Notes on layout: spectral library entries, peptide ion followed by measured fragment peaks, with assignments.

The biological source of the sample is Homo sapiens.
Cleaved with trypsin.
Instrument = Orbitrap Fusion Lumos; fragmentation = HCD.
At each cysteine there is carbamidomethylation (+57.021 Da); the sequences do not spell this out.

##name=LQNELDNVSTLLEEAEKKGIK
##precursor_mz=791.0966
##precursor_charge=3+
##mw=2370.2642
171.077 / 209, 175.119 / 96, 188.103 / 318, 198.087 / 115, 199.071 / 111,
213.087 / 133, 216.098 / 507, 225.124 / 159 <b2-NH3>, 226.083 / 112, 230.078 / 80,
235.075 / 94, 240.135 / 69, 242.151 / 331 <b2>, 244.093 / 420, 313.116 / 104,
315.130 / 70, 317.220 / 98 <y3>, 327.131 / 191, 331.127 / 76, 343.163 / 74 <LDN internal>,
355.127 / 74, 410.171 / 69, 423.237 / 351, 428.179 / 87, 445.315 / 96 <y4>,
459.185 / 80, 538.263 / 113, 573.413 / 81 <y5>, 639.313 / 334, 738.382 / 157,
763.393 / 90, 773.483 / 92 <y7>, 800.424 / 106, 829.976 / 71 <y15++>, 830.466 / 106,
852.424 / 494, 887.488 / 130 <y16++>, 902.534 / 127 <y8>, 925.473 / 78, 944.027 / 121 <y17++>,
950.016 / 89, 965.508 / 158, 985.546 / 94, 1005.532 / 76, 1013.534 / 75,
1022.529 / 999, 1031.575 / 244 <y9>, 1036.066 / 68, 1057.061 / 78 <y19-NH3++>, 1065.568 / 115 <y19++>,
1066.073 / 170 <y19++ isotope>, 1093.095 / 90, 1135.612 / 717, 1144.661 / 218 <y10>, 1150.598 / 78,
1190.620 / 105, 1199.132 / 354, 1248.697 / 264, 1257.745 / 110 <y11>, 1358.772 / 143,
1385.751 / 134, 1445.818 / 275 <y13>, 1472.787 / 248, 1571.851 / 144
Estimated confidence: high, 99%

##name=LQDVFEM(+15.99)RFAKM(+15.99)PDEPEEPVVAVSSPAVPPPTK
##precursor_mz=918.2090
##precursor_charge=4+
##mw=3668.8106
157.097 / 49 <SP-CO internal>, 169.097 / 72 <PA internal>, 169.133 / 90 <PV-CO internal>, 171.112 / 37 <VA internal>, 173.092 / 54,
185.092 / 56 <SP internal>, 197.128 / 79 <PV internal>, 225.122 / 27 <b2-NH3>, 226.118 / 31, 227.103 / 36 <EP internal>,
242.151 / 64 <b2>, 244.166 / 127, 256.129 / 38 <SPA internal>, 268.167 / 42 <PAV internal>, 296.198 / 47 <PVV internal>,
343.163 / 33 <QDV internal>, 345.213 / 106 <y3>, 355.196 / 47 <SPAV internal>, 356.146 / 82 <EPE internal>, 357.177 / 58 <b3>,
367.235 / 39 <PVVA internal>, 403.742 / 52 <y8++>, 411.225 / 65, 442.267 / 211 <y4>, 453.199 / 37 <PEEP internal>,
518.285 / 42, 521.308 / 63 <y5-H2O>, 539.320 / 999 <y5>, 568.228 / 31 <PDEPE internal>, 638.392 / 40 <y6>,
664.341 / 30, 697.268 / 48 <PDEPEE internal>, 742.665 / 51, 774.690 / 43 <b19+++>, 792.397 / 37,
806.477 / 222 <y8>, 893.508 / 67 <y9>, 935.430 / 66 <b15++>, 980.540 / 109 <y10>, 992.439 / 36,
1017.466 / 31, 1035.550 / 158, 1039.966 / 29 <b17-NH3++>, 1041.471 / 46, 1048.476 / 46 <b17++>,
1079.602 / 50 <y11>, 1080.993 / 43, 1081.504 / 77, 1104.508 / 39, 1112.997 / 128 <b18++>,
1113.499 / 263 <b18++ isotope>, 1122.571 / 45, 1147.556 / 32, 1150.640 / 49 <y12>, 1179.062 / 36,
1179.558 / 77, 1197.061 / 31, 1211.062 / 88 <b20++>, 1211.561 / 162 <b20++ isotope>, 1253.599 / 60 <b10>,
1261.102 / 41, 1264.616 / 27, 1296.614 / 33, 1381.671 / 29
Estimated confidence: high, 99%

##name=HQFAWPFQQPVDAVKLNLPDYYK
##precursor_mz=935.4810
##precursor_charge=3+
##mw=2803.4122
159.092 / 171 <immonium W>, 169.134 / 108, 213.087 / 104 <PD internal>, 217.134 / 157 <PF-CO internal>, 245.129 / 142 <PF internal>,
248.114 / 87 <b2-H2O>, 249.098 / 273 <b2-NH3>, 257.125 / 116 <QQ internal>, 262.155 / 74, 266.125 / 629 <b2>,
276.135 / 149 <QF internal>, 310.177 / 212 <y2>, 312.156 / 236 <PVD internal>, 347.173 / 165 <QFA internal>, 370.189 / 121,
373.188 / 473 <PFQ internal>, 376.152 / 162 <PDY internal>, 378.158 / 94, 383.194 / 174 <PVDA internal>, 384.188 / 141 <b6++>,
390.215 / 122, 395.184 / 272 <b3-H2O>, 413.195 / 229 <b3>, 423.189 / 68, 469.315 / 74 <KLNL internal>,
473.243 / 243 <y3>, 482.262 / 124 <PVDAV internal>, 484.231 / 544 <b4>, 494.225 / 62, 501.247 / 331 <PFQQ internal>,
511.224 / 72, 539.215 / 76 <PDYY internal>, 559.272 / 71, 610.350 / 65, 626.317 / 118,
642.317 / 334 <a5>, 670.312 / 999 <b5>, 685.322 / 691 <y5>, 723.441 / 69, 798.406 / 155 <y6>,
812.398 / 84, 817.948 / 74 <y14++>, 818.448 / 90 <y14++ isotope>, 837.487 / 72, 844.458 / 61,
873.470 / 75 <y15-NH3++>, 912.450 / 268 <y7>, 914.438 / 240 <b7>, 950.570 / 199, 1025.532 / 356 <y8>,
1042.494 / 182 <b8>, 1059.534 / 73, 1068.065 / 100 <y18++>, 1068.567 / 147 <y18++ isotope>, 1153.621 / 313 <y9>,
1162.648 / 72, 1170.555 / 274 <b9>, 1252.696 / 113 <y10>, 1323.731 / 132 <y11>, 1325.724 / 69,
1438.761 / 155 <y12>, 1617.862 / 67 <y14-NH3>, 1634.880 / 455 <y14>, 1745.918 / 72 <y15-NH3>
Estimated confidence: high, 99%

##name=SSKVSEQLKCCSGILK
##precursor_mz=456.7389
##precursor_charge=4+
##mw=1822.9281
147.076 / 254 <a2>, 147.113 / 999 <y1>, 159.092 / 122, 171.113 / 191 <GI internal>, 173.128 / 150,
175.071 / 172 <b2>, 181.061 / 164, 185.092 / 133, 198.087 / 431, 212.103 / 113,
216.135 / 330 <SK internal>, 218.150 / 117, 231.124 / 110, 242.187 / 323 <y2-H2O>, 258.145 / 114 <SGI internal>,
260.197 / 851 <y2>, 294.146 / 144, 303.167 / 116 <b3>, 312.156 / 182, 315.203 / 142 <SKV internal>,
345.142 / 112 <SEQ internal>, 359.193 / 183, 373.282 / 132 <y3>, 383.194 / 155 <b10+++>, 384.225 / 253 <b4-H2O>,
388.256 / 152, 402.234 / 314 <b4>, 406.231 / 158, 416.288 / 417, 430.304 / 514 <y4>,
448.783 / 767, 471.258 / 130 <b5-H2O>, 483.248 / 325 <y8++>, 489.267 / 165 <b5>, 513.258 / 136,
515.356 / 292, 517.336 / 220 <y5>, 531.276 / 120 <y9-NH3++>, 535.325 / 147, 538.298 / 215,
539.791 / 130 <y9++>, 540.290 / 132 <y9++ isotope>, 572.306 / 123, 586.393 / 598, 590.318 / 112 <a6>,
594.816 / 151 <y10-H2O++>, 595.311 / 320 <y10-NH3++>, 600.299 / 177 <b6-H2O>, 618.310 / 230 <b6>, 637.365 / 300,
650.329 / 168, 659.338 / 143 <y11-H2O++>, 677.363 / 240 <y6>, 685.461 / 280, 703.345 / 131 <y12-NH3++>,
706.304 / 181, 712.355 / 119, 746.378 / 129, 761.393 / 203 <y13++>, 819.388 / 165 <y7-H2O>,
837.397 / 796 <y7>, 859.455 / 110 <b8>, 889.469 / 135, 965.492 / 230 <y8>
Estimated confidence: high, 99%